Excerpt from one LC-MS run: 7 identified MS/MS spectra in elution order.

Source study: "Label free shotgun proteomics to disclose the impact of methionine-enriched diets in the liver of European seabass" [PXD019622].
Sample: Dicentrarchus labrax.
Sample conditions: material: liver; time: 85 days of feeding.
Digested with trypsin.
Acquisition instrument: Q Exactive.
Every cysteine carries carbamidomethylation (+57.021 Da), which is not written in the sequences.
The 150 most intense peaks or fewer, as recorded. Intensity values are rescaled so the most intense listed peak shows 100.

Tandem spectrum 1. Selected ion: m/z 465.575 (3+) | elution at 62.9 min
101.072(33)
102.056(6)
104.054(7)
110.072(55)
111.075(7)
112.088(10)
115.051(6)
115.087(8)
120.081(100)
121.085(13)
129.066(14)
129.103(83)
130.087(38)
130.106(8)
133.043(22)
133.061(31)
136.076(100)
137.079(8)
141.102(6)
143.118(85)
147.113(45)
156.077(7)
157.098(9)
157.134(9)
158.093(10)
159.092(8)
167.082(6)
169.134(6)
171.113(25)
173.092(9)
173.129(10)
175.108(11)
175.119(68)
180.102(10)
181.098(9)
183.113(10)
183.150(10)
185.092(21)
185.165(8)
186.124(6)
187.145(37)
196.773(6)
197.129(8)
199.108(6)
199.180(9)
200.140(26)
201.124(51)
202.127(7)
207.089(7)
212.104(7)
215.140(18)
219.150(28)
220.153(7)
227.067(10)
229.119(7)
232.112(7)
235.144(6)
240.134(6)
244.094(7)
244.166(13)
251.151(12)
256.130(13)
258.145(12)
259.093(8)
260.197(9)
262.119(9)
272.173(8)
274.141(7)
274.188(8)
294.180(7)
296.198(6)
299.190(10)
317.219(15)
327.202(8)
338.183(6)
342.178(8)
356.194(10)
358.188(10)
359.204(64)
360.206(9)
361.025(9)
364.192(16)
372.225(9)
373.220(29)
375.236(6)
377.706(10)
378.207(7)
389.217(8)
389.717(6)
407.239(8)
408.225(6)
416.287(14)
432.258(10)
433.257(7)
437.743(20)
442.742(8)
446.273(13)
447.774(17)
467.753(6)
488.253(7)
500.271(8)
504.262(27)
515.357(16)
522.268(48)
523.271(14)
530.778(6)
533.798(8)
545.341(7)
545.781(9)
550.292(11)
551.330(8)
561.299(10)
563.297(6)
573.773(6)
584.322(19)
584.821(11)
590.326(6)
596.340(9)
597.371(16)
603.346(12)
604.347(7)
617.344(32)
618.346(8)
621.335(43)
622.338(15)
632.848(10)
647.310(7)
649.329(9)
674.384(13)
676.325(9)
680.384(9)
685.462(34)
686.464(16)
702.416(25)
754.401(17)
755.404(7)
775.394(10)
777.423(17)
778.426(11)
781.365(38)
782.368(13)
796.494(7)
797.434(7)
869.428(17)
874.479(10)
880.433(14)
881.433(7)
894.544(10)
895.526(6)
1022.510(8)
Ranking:
* GITTAAVCVYPSR - 0.99
Observed mass: 1393.703 Da
Annotated peaks: 175.12 y1 +R, 359.20 y3 +PS, 522.27 y4 +Y, 621.34 y5 +V, 781.37 y6 +C, 880.43 y7 +V, 1022.51 y9 +AA, 171.11 b2 +GI, 158.09 y1-17, 342.18 y3-17, 504.26 y4-18, 596.34 b7-18, 143.12 a2, 244.17 a3, 256.13 int. TTA-18, 274.14 int. TTA, 112.09 imm. R-17, 133.04 imm. C(cam), 136.08 imm. Y, 137.08 imm. Y+i, 360.21 y3+i, 523.27 y4+i, 622.34 y5+i, 782.37 y6+i, 881.43 y7+i

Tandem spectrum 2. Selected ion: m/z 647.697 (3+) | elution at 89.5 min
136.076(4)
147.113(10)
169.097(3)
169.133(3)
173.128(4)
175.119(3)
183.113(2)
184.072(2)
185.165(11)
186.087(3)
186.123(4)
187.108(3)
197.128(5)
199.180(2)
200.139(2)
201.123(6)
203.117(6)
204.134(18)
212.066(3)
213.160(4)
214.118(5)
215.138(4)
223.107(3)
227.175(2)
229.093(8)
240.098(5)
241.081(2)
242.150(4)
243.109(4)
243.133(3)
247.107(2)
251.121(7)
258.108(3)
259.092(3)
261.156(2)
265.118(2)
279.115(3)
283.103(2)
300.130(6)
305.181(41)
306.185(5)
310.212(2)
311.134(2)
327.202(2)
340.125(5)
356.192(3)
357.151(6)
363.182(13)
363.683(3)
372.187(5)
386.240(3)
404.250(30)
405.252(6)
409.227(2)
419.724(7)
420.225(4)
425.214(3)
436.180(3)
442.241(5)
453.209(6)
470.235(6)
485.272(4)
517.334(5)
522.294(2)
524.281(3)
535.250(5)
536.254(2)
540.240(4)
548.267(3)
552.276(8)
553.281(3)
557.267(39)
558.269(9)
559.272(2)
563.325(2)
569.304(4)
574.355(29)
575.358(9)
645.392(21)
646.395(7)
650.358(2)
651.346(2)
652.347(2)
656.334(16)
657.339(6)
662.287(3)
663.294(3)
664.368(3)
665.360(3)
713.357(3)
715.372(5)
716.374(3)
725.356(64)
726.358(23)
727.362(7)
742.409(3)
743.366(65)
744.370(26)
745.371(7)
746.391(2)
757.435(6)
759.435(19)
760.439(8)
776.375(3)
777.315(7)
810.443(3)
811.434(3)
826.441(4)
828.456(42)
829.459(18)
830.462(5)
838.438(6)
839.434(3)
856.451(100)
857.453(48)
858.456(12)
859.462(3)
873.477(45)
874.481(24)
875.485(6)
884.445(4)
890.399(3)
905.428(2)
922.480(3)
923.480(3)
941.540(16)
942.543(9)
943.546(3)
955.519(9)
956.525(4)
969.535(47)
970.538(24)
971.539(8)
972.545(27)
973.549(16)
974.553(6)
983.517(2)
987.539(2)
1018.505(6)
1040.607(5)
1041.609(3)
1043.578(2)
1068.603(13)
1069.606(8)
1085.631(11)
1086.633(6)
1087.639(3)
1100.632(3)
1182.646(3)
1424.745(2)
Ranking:
* REVGDVSILVNNAGIVTGK - 0.99
Observed mass: 1940.069 Da
Annotated peaks: 147.11 y1 +K, 204.13 y2 +G, 305.18 y3 +T, 404.25 y4 +V, 517.33 y5 +I, 574.36 y6 +G, 645.39 y7 +A, 759.44 y8 +N, 873.48 y9 +N, 972.55 y10 +V, 1085.63 y11 +L, 442.24 b4, 557.27 b5 +D, 656.33 b6 +V, 743.37 b7 +S, 372.19 b7^2, 856.45 b8 +I, 969.54 b9 +L, 485.27 b9^2, 1068.60 b10 +V, 1182.65 b11 +N, 1424.75 b14 +NAG, 186.12 y2-18, 187.11 y2-17, 386.24 y4-18, 742.41 y8-17, 955.52 y10-17, 425.21 b4-17, 540.24 b5-17, 725.36 b7-18, 363.18 b7-18^2, 838.44 b8-18, 419.72 b8-18^2, 810.44 b16-17^2, 715.37 a7, 828.46 a8, 941.54 a9, 1040.61 a10, 173.13 int. SI-28, 183.11 int. SI-18, 185.17 int. LV-28, 186.09 int. NA, 199.18 int. IL-28, 201.12 int. SI, 213.16 int. LV, 214.12 int. VN, 227.18 int. IL, 229.09 int. NN, 242.15 int. AGI, 243.11 int. NAG, 300.13 int. NNA, 327.20 int. LVN, 356.19 int. NAGI, 357.15 int. NNAG, 306.19 y3+i, 363.68 b7-18^2+i, 405.25 y4+i, 420.23 b8-18^2+i, 558.27 b5+i, 559.27 b5+2i, 575.36 y6+i, 646.40 y7+i, 657.34 b6+i, 716.37 a7+i, 726.36 b7-18+i, 727.36 b7-18+2i, 744.37 b7+i, 745.37 b7+2i, 760.44 y8+i, 829.46 a8+i, 830.46 a8+2i, 839.43 b8-18+i, 857.45 b8+i, 858.46 b8+2i, 859.46 b8+3i, 874.48 y9+i, 875.49 y9+2i, 942.54 a9+i, 943.55 a9+2i, 956.53 y10-17+i, 970.54 b9+i, 971.54 b9+2i, 973.55 y10+i, 974.55 y10+2i, 1041.61 a10+i, 1069.61 b10+i, 1086.63 y11+i, 1087.64 y11+2i

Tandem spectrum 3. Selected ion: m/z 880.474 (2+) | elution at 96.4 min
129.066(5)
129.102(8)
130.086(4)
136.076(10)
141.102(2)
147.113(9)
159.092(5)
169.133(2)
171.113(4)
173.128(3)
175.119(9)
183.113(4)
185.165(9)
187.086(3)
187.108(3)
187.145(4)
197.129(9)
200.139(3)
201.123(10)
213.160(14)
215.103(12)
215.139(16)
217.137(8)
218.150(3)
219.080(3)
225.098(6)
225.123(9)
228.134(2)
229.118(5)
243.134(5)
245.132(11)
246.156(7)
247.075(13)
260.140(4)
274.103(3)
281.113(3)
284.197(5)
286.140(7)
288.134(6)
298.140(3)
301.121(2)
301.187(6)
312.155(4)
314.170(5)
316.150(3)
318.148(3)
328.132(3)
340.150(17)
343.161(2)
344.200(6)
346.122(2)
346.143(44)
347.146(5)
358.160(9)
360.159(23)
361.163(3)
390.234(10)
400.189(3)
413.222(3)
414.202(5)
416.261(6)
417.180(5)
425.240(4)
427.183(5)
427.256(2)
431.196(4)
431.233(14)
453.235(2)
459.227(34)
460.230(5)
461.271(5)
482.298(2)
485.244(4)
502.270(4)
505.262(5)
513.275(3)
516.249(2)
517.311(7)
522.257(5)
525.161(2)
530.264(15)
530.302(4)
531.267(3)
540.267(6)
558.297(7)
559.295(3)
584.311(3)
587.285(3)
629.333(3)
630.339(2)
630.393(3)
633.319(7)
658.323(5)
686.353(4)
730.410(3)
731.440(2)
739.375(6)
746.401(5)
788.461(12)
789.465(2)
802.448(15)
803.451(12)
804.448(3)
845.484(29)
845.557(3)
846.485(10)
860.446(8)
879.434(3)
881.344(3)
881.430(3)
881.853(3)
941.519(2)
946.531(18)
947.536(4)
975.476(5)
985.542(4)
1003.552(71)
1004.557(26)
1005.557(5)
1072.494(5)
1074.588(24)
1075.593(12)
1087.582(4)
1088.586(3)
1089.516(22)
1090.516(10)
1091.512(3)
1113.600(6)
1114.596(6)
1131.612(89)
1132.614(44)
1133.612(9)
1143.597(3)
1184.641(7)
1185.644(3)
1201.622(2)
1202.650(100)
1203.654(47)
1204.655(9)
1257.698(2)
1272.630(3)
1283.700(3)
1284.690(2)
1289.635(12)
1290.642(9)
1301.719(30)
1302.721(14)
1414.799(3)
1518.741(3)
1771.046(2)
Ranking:
* VDMLVAGAGTGGTITGIAR - 0.99
Observed mass: 1758.933 Da
Annotated peaks: 175.12 y1 +R, 246.16 y2 +A, 416.26 y4 +GI, 517.31 y5 +T, 630.39 y6 +I, 731.44 y7 +T, 788.46 y8 +G, 845.48 y9 +G, 946.53 y10 +T, 1003.55 y11 +G, 1074.59 y12 +A, 1131.61 y13 +G, 1202.65 y14 +A, 1301.72 y15 +V, 1414.80 y16 +L, 215.10 b2 +VD, 346.14 b3 +M, 459.23 b4 +L, 558.30 b5 +V, 629.33 b6 +A, 686.35 b7 +G, 985.54 y11-18, 1113.60 y13-18, 1184.64 y14-18, 1283.70 y15-18, 328.13 b3-18, 739.38 b8-18, 187.11 a2, 318.15 a3, 431.23 a4, 530.30 a5, 129.07 int. AG, 171.11 int. VA, 185.17 int. LV-28, 187.15 int. TI-28, 197.13 int. TI-18, 213.16 int. LV, 215.14 int. TI, 217.14 int. ML-28, 219.08 int. DM-28, 228.13 int. VAG, 245.13 int. ML, 247.08 int. DM, 284.20 int. LVA, 344.20 int. MLV, 360.16 int. DML, 347.15 b3+i, 361.16 int. DML+i, 460.23 b4+i, 559.30 b5+i, 630.34 b6+i, 789.47 y8+i, 846.49 y9+i, 947.54 y10+i, 1004.56 y11+i, 1005.56 y11+2i, 1075.59 y12+i, 1114.60 y13-18+i, 1132.61 y13+i, 1133.61 y13+2i, 1185.64 y14-18+i, 1203.65 y14+i, 1204.66 y14+2i, 1302.72 y15+i

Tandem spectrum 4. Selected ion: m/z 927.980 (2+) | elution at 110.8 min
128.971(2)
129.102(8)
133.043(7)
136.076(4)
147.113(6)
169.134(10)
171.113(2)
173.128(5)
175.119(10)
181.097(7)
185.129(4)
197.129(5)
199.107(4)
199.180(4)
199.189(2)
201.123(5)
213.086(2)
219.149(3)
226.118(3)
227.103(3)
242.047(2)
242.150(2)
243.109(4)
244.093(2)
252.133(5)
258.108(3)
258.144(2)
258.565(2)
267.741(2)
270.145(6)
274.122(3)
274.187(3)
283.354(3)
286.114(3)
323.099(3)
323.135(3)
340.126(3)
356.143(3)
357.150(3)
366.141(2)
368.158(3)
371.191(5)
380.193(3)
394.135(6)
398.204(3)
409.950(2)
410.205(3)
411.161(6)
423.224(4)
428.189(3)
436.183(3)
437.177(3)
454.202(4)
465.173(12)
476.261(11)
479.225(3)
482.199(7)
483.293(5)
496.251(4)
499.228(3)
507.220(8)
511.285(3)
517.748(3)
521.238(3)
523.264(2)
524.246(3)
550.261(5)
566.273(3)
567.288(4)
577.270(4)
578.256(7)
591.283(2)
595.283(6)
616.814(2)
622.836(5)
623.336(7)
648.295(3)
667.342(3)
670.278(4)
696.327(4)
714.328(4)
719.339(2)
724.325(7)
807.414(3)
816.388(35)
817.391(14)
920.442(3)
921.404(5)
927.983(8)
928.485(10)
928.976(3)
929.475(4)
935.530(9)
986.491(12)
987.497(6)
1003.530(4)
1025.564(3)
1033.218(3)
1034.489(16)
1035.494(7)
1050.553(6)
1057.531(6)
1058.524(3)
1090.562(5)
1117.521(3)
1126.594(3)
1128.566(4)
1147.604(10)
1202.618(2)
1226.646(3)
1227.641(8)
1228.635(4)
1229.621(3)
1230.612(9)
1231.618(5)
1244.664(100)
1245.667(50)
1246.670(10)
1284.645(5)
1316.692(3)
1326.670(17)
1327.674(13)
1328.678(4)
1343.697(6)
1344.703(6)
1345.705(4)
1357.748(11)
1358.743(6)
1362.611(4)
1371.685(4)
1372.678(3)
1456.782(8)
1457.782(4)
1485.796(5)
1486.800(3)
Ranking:
* LEQLSGHSWLLDGFPR - 0.90
Observed mass: 1853.945 Da
Annotated peaks: 175.12 y1 +R, 476.26 y4 +GFP, 591.28 y5 +D, 1003.53 y8 +WLL, 1090.56 y9 +S, 1227.64 y10 +H, 1284.65 y11 +G, 1371.69 y12 +S, 371.19 b3 +LEQ, 567.29 b10-18^2, 1228.64 y10+i, 1372.68 y12+i

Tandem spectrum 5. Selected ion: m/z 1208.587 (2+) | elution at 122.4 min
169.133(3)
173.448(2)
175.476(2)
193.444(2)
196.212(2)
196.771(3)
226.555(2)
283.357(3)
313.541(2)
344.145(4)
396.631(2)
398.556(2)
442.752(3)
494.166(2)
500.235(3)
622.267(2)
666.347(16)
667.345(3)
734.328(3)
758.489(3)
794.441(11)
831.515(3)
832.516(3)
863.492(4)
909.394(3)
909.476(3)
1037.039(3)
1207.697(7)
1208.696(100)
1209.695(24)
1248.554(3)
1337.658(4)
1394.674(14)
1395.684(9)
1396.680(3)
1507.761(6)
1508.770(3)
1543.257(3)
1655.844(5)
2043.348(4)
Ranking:
* GVDDLDFFIGDEAIDKPSYATK - 0.90
Observed mass: 2415.159 Da
Annotated peaks: 666.35 y6, 794.44 y7 +K, 909.48 y8 +D, 1337.66 y12, 1394.67 y13 +G, 1507.76 y14 +I, 500.24 b5, 909.39 b8 +DFF, 344.15 int. DDL, 667.35 y6+i, 1395.68 y13+i, 1396.68 y13+2i, 1508.77 y14+i

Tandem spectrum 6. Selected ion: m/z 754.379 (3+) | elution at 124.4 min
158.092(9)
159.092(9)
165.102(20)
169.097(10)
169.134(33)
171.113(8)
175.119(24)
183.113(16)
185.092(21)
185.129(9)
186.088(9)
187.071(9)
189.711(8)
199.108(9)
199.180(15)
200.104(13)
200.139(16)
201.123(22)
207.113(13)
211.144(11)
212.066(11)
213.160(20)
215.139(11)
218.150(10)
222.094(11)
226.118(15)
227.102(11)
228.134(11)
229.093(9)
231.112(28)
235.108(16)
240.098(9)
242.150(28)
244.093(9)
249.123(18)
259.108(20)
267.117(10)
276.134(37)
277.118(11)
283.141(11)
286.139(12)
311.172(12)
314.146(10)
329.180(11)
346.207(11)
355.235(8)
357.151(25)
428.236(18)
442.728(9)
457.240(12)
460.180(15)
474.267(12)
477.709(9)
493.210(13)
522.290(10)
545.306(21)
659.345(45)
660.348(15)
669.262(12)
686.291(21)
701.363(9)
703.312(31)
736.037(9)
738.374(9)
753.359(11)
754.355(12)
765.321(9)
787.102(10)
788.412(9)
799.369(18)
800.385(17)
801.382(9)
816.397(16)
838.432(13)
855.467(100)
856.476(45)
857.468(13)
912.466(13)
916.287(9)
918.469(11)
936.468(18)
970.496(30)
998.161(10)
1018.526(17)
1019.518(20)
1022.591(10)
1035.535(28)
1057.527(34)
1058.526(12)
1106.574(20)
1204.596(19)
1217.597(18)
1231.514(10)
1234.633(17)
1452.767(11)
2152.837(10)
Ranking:
* NNQFQALLQFSDPVNAQQAK - 0.99
Observed mass: 2260.115 Da
Annotated peaks: 218.15 y2 +AK, 346.21 y3 +Q, 474.27 y4 +Q, 545.31 y5 +A, 659.35 y6 +N, 855.47 y8 +PV, 428.24 y8^2, 970.50 y9 +D, 229.09 b2 +NN, 357.15 b3 +Q, 703.31 b6 +FQA, 816.40 b7 +L, 200.14 y2-18, 201.12 y2-17, 329.18 y3-17, 457.24 y4-17, 838.43 y8-17, 212.07 b2-17, 686.29 b6-17, 799.37 b7-17, 311.17 int. PVN, 314.15 int. NAQ, 355.24 int. LLQ, 660.35 y6+i, 856.48 y8+i

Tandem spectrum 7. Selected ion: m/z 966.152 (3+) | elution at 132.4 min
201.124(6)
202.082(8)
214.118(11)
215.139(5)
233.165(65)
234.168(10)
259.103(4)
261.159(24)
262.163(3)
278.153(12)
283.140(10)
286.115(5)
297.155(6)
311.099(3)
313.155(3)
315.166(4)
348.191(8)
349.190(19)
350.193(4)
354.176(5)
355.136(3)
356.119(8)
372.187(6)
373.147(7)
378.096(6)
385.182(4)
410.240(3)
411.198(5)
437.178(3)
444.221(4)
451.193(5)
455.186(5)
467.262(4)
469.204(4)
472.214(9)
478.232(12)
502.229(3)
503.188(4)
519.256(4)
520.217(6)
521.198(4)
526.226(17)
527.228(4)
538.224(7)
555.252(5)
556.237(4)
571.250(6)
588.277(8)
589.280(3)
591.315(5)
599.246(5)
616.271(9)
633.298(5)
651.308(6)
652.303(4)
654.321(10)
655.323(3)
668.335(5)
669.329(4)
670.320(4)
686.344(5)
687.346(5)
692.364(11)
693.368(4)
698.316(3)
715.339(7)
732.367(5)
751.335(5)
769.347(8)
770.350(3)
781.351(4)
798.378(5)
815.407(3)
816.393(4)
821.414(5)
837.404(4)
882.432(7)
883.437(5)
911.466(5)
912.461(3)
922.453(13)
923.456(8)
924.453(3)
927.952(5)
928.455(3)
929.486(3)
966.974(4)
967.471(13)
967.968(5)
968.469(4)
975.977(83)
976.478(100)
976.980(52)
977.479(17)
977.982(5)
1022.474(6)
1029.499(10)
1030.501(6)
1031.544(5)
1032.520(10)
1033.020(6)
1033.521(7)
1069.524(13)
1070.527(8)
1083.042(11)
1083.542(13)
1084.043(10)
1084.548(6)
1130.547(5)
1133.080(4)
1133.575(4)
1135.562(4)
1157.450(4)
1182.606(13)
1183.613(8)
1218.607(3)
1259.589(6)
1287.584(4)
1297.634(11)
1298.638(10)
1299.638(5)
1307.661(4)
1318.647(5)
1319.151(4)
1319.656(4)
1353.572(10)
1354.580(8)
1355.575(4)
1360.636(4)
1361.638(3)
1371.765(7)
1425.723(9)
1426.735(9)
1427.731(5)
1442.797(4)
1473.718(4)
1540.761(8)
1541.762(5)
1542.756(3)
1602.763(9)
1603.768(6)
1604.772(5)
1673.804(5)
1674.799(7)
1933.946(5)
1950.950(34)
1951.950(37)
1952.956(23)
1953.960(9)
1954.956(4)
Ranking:
* FLSNGNVTIPGQQDKDLFTETLEAMK - 0.99
Observed mass: 2895.434 Da
Annotated peaks: 278.15 y2 +MK, 349.19 y3 +A, 478.23 y4 +E, 591.32 y5 +L, 692.36 y6 +T, 821.41 y7 +E, 922.45 y8 +T, 1069.52 y9 +F, 1182.61 y10 +L, 1297.63 y11 +D, 1425.72 y12 +K, 1540.76 y13 +D, 1950.95 y17, 975.98 y17^2, 1032.52 y18^2 +I, 1083.04 y19^2 +T, 1318.65 y24^2, 261.16 b2 +FL, 348.19 b3 +S, 519.26 b5 +NG, 633.30 b6 +N, 732.37 b7 +V, 444.22 b4-18, 502.23 b5-17, 616.27 b6-17, 715.34 b7-17, 815.41 b8-18, 816.39 b8-17, 233.17 a2, 201.12 int. LS, 202.08 int. SN, 214.12 int. NV, 215.14 int. TI, 259.10 int. SNG, 283.14 int. PGQ, 286.12 int. NGN, 297.16 int. LSN-18, 315.17 int. LSN, 372.19 int. QDK, 373.15 int. SNGN, 385.18 int. NGNV, 411.20 int. PGQQ, 526.23 int. PGQQD, 654.32 int. PGQQDK, 234.17 a2+i, 262.16 b2+i, 350.19 y3+i, 527.23 int. PGQQD+i, 655.32 int. PGQQDK+i, 693.37 y6+i, 923.46 y8+i, 924.45 y8+2i, 976.48 y17^2+i, 976.98 y17^2+2i, 977.48 y17^2+3i, 1033.02 y18^2+i, 1033.52 y18^2+2i, 1070.53 y9+i, 1083.54 y19^2+i, 1084.04 y19^2+2i, 1084.55 y19^2+3i, 1183.61 y10+i, 1298.64 y11+i, 1299.64 y11+2i, 1319.15 y24^2+i, 1319.66 y24^2+2i, 1426.74 y12+i, 1427.73 y12+2i, 1541.76 y13+i, 1542.76 y13+2i, 1951.95 y17+i, 1952.96 y17+2i, 1953.96 y17+3i